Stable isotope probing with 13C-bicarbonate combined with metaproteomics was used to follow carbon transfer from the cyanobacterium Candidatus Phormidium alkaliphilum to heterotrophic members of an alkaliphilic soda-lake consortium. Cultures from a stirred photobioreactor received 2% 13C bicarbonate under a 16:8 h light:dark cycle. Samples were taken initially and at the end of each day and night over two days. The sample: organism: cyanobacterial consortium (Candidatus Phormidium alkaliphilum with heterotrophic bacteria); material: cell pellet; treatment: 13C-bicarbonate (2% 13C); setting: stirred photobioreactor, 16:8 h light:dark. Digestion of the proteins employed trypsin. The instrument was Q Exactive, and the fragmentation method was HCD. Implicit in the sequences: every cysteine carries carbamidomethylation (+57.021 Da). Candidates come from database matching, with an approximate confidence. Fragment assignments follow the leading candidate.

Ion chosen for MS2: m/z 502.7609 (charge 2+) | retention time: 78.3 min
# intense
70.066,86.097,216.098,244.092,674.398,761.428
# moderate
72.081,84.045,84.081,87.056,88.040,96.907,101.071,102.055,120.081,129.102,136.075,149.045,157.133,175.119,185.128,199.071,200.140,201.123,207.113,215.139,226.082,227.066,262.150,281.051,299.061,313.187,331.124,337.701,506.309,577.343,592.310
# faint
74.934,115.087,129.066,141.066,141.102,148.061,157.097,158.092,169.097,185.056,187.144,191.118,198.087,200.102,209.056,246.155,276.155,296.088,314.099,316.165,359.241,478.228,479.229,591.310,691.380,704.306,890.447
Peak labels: imm P = 70.066, imm E-H2O = 84.045, imm L/I = 86.097, a1 = 87.056, imm E = 102.055, imm F = 120.081, internal PA-CO = 141.102, internal IA-CO = 157.133, y1-NH3 = 158.092, internal PA = 169.097, y1 = 175.119, internal IA = 185.128, a2 = 216.098, b2-H2O = 226.082, b2-NH3 = 227.066, b2 = 244.092, y2 = 246.155, b3-NH3 = 314.099, internal PAF = 316.165, b3 = 331.124, y6++ = 337.701, y3 = 359.241, y4 = 506.309, y5 = 577.343, y6 = 674.398, y7 = 761.428
ID: NESPAFIAR [very high, 99%]
Molecular formula: C44H69N13O14
Monoisotopic mass: 1003.5087 Da
Precursor error: -1.4 ppm
Bond coverage: 7 of 8
Observed mass: 1003.507 Da
Specificity: one end was not made by the enzyme
Residues whose order the peaks leave open: N1-E2